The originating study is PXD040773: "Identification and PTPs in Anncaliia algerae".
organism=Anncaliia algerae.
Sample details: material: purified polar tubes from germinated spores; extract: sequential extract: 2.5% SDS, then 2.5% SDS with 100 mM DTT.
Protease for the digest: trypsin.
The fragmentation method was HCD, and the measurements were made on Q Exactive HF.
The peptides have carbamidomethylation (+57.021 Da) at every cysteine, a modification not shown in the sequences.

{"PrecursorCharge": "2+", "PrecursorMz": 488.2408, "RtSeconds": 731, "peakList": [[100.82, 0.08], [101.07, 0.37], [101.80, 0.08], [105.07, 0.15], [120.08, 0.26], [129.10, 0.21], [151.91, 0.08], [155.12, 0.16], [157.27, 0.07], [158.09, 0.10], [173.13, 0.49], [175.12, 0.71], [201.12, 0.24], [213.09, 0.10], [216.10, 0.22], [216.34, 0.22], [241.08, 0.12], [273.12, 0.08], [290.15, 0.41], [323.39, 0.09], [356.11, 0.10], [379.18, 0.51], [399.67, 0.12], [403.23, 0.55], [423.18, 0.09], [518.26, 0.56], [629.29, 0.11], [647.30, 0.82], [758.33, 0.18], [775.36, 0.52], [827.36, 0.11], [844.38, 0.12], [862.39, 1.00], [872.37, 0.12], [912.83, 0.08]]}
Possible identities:
1. LSQEDIDR, 0.99
Theoretical neutral mass: 974.4669 Da
Error: +0.2 ppm
Explained intensity: 77%
Bonds covered: 7 of 7
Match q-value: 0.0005
Protein match: Hsp70-like protein (H312_02450, A0A059EYP3)
Location: 557-564
Species: Anncaliia algerae
Measured neutral mass: 974.467 Da
Residues the ladder does not order: none
Fragment matches: 175.12 y1, 290.15 y2, 403.23 y3, 518.26 y4, 647.30 y5, 775.36 y6, 862.39 y7, 201.12 b2, 158.09 y1-NH3, 273.12 y2-NH3, 629.29 y5-H2O, 758.33 y6-NH3, 379.18 y6-H2O++, 844.38 y7-H2O, 423.18 y7-NH3++, 173.13 a2, 216.10 int(SQ), 101.07 Q immonium